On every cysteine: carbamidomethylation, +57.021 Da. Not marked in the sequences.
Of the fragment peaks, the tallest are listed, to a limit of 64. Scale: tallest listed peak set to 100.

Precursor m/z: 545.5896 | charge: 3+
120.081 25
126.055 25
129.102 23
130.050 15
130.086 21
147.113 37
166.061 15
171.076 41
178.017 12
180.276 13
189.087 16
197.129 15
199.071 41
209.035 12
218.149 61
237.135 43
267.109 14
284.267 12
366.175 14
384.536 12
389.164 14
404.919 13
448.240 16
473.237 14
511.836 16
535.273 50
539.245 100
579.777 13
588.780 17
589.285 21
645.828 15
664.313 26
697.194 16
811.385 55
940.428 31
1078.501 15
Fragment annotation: 147.113 y1 +K | 218.149 y2 +A | 448.240 y4 +TE | 535.273 y5 +S | 664.313 y6 +E | 811.385 y7 +F | 940.428 y8 +E | 539.245 y9++ +H | 588.780 y10++ +V | 129.102 y1-H2O | 130.086 y1-NH3 | 579.777 y10-H2O++ | 199.071 b2-H2O | 189.087 a2 | 237.135 internal VH | 267.109 internal HE | 366.175 internal VHE | 389.164 internal STEA | 120.081 Imm-F | 589.285 y10++ 13C
Candidate peptides:
1. ESEIVHEFESTEAK [99%]
Intensity explained: 71%; Protein's organism: Trichoplusia ni; Stretches of unproven order: E1-I4, T11-E12

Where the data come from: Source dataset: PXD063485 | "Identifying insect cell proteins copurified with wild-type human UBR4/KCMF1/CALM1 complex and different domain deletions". Species of origin: Trichoplusia ni. Conditions of this sample: strain: High Five cells; material: purified recombinant human UBR4/KCMF1/CALM1 complex with copurified insect proteins; extract: HisTrap affinity and size-exclusion purification. The protein sample was treated with trypsin for digestion. Peptides were fragmented with HCD and the spectra were recorded on Orbitrap Exploris 480.